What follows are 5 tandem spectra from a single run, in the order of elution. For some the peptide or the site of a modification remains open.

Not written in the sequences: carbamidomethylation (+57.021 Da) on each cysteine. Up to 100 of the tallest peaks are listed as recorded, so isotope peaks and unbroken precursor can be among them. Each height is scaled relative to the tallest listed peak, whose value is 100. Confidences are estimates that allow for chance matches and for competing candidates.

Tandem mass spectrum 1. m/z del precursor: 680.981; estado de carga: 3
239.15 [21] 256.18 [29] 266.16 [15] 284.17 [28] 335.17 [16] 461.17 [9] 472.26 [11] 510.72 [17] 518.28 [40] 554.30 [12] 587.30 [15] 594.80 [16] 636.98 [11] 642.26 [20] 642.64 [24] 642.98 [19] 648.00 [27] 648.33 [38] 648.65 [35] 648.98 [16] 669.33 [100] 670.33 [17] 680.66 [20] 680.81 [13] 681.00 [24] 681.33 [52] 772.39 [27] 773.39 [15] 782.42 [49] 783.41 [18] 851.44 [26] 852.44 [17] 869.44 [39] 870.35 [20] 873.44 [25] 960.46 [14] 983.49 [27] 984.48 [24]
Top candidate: VRPNSDLSNSTGQS(ph)PHHK
Certainty: high
Lower-ranked matches: none close
Ions assigned:
m/z 284.17: y2
m/z 518.28: y4
m/z 870.35: y7
m/z 256.18: b2
m/z 554.30: b5
m/z 669.33: b6
m/z 335.17: b6^2
m/z 782.42: b7
m/z 869.44: b8
m/z 983.49: b9
m/z 266.16: y2-H2O
m/z 587.30: y5-H3PO4
m/z 772.39: y7-H3PO4
m/z 873.44: y8-H3PO4
m/z 960.46: y9-H3PO4
m/z 239.15: b2-NH3
m/z 851.44: b8-H2O
m/z 648.33: parent-H3PO4^3
m/z 670.33: b6+i
m/z 773.39: y7-H3PO4+i
m/z 852.44: b8-H2O+i
m/z 984.48: b9+i

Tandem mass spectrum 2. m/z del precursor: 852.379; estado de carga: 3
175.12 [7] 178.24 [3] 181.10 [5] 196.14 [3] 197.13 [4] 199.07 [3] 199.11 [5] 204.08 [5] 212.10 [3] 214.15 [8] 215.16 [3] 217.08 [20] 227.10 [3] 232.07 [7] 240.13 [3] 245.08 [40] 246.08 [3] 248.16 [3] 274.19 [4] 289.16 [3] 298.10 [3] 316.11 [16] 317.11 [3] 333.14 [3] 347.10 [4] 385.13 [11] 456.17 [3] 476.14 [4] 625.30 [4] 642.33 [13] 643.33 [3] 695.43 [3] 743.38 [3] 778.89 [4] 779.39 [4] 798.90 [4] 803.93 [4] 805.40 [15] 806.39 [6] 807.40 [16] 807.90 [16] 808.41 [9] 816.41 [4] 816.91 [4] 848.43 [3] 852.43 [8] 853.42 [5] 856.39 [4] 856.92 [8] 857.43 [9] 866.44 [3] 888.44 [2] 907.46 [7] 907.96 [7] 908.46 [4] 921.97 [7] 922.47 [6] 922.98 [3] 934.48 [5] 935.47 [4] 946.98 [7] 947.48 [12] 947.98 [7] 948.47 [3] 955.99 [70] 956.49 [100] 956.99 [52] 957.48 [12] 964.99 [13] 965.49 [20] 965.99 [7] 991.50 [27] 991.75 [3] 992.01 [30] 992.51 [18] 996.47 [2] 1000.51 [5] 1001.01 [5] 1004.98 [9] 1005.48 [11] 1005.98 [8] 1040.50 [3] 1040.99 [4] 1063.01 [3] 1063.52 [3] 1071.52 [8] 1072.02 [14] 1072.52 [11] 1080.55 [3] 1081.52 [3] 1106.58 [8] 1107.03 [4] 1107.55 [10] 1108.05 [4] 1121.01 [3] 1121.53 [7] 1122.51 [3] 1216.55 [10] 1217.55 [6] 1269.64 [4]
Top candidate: DEACAPTVGALRPCAT(ph)YPQQNR
Certainty: high
Lower-ranked matches: none close
Ions assigned:
m/z 175.12: y1
m/z 289.16: y2
m/z 642.33: y5
m/z 805.40: y6
m/z 856.39: y14^2
m/z 1004.98: y17^2
m/z 1040.50: y18^2
m/z 245.08: b2
m/z 316.11: b3
m/z 476.14: b4
m/z 625.30: y5-NH3
m/z 888.44: y7-H3PO4
m/z 1216.55: y10-H3PO4
m/z 743.38: y12-H3PO4^2
m/z 778.89: y13-H3PO4^2
m/z 807.40: y14-H3PO4^2
m/z 907.46: y16-H3PO4^2
m/z 955.99: y17-H3PO4^2
m/z 991.50: y18-H3PO4^2
m/z 1071.52: y19-H3PO4^2
m/z 1107.03: y20-H3PO4^2
m/z 298.10: b3-H2O
m/z 217.08: a2
m/z 181.10: int(PT-H2O)
m/z 199.11: int(PT)
m/z 204.08: int(AC-CO)
m/z 232.07: int(AC)
m/z 246.08: b2+i
m/z 317.11: b3+i
m/z 643.33: y5+i
m/z 779.39: y13-H3PO4^2+i
m/z 806.39: y6+i
m/z 807.90: y14-H3PO4^2+i
m/z 808.41: y14-H3PO4^2+2i
m/z 907.96: y16-H3PO4^2+i
m/z 956.49: y17-H3PO4^2+i
m/z 956.99: y17-H3PO4^2+2i
m/z 957.48: y17-H3PO4^2+3i
m/z 992.01: y18-H3PO4^2+i
m/z 992.51: y18-H3PO4^2+2i
m/z 1005.48: y17^2+i
m/z 1005.98: y17^2+2i
m/z 1072.02: y19-H3PO4^2+i
m/z 1072.52: y19-H3PO4^2+2i
m/z 1217.55: y10-H3PO4+i

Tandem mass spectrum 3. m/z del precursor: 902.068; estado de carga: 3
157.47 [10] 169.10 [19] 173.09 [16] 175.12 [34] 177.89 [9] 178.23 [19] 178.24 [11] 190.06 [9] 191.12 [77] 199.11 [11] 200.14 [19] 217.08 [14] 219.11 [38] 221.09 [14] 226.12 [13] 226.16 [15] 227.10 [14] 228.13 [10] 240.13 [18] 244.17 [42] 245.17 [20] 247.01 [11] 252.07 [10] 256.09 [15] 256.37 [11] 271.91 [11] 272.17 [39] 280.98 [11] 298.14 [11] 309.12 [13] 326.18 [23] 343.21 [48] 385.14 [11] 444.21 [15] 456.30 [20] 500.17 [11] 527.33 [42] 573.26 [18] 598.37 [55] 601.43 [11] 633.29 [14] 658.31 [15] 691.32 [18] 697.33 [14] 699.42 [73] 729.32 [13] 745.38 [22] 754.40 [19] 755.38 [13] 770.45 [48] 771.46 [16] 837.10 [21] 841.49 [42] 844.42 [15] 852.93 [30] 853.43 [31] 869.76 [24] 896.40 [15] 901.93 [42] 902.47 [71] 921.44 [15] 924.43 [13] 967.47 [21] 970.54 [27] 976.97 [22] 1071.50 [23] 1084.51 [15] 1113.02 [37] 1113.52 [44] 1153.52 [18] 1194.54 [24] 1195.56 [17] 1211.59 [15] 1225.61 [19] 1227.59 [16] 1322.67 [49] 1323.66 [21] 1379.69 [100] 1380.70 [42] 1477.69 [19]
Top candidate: AFYGSEEDEAKGPGS(ph)EEAATAALPAR
Certainty: high
Lower-ranked matches: none close
Ions assigned:
m/z 175.12: y1
m/z 343.21: y3
m/z 456.30: y4
m/z 527.33: y5
m/z 598.37: y6
m/z 699.42: y7
m/z 770.45: y8
m/z 841.49: y9
m/z 970.54: y10
m/z 1477.69: y15
m/z 219.11: b2
m/z 326.18: y3-NH3
m/z 1225.61: y13-H3PO4
m/z 1322.67: y14-H3PO4
m/z 1379.69: y15-H3PO4
m/z 754.40: y16-H3PO4^2
m/z 1084.51: y22-H3PO4^2
m/z 1113.02: y23-H3PO4^2
m/z 1194.54: y24-H3PO4^2
m/z 191.12: a2
m/z 896.40: parent-NH3^3
m/z 169.10: int(PA)
m/z 173.09: int(AT)
m/z 200.14: int(AK)
m/z 217.08: int(SE)
m/z 221.09: int(YG)
m/z 444.21: int(DEAK)
m/z 1113.52: y23-H3PO4^2+i
m/z 1323.66: y14-H3PO4+i
m/z 1380.70: y15-H3PO4+i

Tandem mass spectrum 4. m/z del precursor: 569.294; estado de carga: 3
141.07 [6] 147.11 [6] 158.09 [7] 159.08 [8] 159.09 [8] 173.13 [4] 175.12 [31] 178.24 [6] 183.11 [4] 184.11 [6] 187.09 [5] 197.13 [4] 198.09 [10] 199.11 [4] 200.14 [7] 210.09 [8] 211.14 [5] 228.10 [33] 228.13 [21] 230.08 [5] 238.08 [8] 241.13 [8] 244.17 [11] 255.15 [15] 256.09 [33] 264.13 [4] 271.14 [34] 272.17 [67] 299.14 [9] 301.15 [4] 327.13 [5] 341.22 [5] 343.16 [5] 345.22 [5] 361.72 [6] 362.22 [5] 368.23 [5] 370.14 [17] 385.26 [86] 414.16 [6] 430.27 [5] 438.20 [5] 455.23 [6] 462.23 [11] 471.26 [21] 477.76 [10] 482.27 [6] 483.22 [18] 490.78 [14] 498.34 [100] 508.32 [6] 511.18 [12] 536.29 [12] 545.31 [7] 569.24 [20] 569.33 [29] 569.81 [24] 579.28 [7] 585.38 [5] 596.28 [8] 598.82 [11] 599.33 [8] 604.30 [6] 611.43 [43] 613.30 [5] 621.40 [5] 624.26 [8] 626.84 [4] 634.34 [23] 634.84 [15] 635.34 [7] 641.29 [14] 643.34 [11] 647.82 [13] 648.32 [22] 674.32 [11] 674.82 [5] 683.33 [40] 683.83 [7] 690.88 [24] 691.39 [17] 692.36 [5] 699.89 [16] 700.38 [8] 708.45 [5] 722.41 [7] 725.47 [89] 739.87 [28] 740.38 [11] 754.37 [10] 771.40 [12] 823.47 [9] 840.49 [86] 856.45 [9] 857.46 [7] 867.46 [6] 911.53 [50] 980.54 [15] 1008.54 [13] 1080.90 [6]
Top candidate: AGVLASLRS(ph)PEAEAVR
Certainty: fairly high
Lower-ranked matches: none close
Ions assigned:
m/z 175.12: y1
m/z 345.22: y3
m/z 545.31: y5
m/z 771.40: y7
m/z 604.30: y10^2
m/z 647.82: y11^2
m/z 683.33: y12^2
m/z 739.87: y13^2
m/z 228.13: b3
m/z 341.22: b4
m/z 158.09: y1-NH3
m/z 754.37: y7-NH3
m/z 598.82: y11-H3PO4^2
m/z 634.34: y12-H3PO4^2
m/z 674.32: y12-H2O^2
m/z 690.88: y13-H3PO4^2
m/z 200.14: a3
m/z 599.33: y11-H3PO4^2+i
m/z 634.84: y12-H3PO4^2+i
m/z 635.34: y12-H3PO4^2+2i
m/z 674.82: y12-H2O^2+i
m/z 683.83: y12^2+i
m/z 691.39: y13-H3PO4^2+i
m/z 740.38: y13^2+i

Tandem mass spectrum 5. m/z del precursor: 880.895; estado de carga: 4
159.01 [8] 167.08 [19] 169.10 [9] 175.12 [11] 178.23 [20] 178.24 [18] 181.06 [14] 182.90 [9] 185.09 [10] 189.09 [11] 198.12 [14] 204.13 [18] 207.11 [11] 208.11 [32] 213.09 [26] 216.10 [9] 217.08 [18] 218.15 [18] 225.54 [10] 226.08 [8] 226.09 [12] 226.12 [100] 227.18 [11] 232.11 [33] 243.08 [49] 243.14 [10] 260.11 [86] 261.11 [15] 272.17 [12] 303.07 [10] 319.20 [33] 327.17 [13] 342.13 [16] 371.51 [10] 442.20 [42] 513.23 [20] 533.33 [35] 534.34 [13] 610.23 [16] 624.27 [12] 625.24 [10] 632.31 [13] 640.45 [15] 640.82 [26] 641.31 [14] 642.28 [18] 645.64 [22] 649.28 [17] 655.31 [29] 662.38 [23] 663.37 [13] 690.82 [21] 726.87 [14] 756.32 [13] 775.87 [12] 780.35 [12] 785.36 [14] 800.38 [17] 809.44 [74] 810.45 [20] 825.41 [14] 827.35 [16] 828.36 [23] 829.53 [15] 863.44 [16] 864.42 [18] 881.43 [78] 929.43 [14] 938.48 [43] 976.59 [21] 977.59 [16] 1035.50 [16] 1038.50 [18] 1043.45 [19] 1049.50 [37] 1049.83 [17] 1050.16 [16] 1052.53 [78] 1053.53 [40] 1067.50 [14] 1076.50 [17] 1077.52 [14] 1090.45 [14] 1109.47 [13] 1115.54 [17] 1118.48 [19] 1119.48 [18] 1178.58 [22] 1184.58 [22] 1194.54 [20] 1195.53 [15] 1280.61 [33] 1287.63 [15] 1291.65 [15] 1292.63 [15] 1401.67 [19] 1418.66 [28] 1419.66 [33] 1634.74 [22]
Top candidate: VCPQTDAENATDNKLISESS(ph)PMNEFETLTAK
Certainty: low
Lower-ranked matches: VCPQT(ph)DAENATDNKLISESSPMNEFETLTAK [very low]; VCPQTDAENATDNKLIS(ph)ESSPMNEFETLTAK [very low]; VCPQTDAENATDNKLISES(ph)SPMNEFETLTAK [very low]
Localization is not certain.
Ions assigned, assuming the first:
m/z 218.15: y2
m/z 319.20: y3
m/z 533.33: y5
m/z 662.38: y6
m/z 809.44: y7
m/z 938.48: y8
m/z 1052.53: y9
m/z 1280.61: y11
m/z 640.82: y11^2
m/z 260.11: b2
m/z 929.43: b17^2
m/z 1035.50: y9-NH3
m/z 632.31: y11-NH3^2
m/z 232.11: a2
m/z 442.20: int(PQTD)
m/z 513.23: int(PQTDA)
m/z 261.11: b2+i
m/z 534.34: y5+i
m/z 810.45: y7+i
m/z 1053.53: y9+i

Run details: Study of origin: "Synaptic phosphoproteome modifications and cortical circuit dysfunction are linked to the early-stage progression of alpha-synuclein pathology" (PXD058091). Sampled organism(s): Mus musculus. Conditions of this sample: strain: C57; material: sensorimotor cortex homogenate; treatment: monomeric alpha-synuclein (control); time: 3 months post-injection; extract: phosphopeptide enrichment (PolyMAC). Proteins were subjected to digestion with trypsin. Recorded with HCD fragmentation (instrument: Orbitrap Fusion Lumos).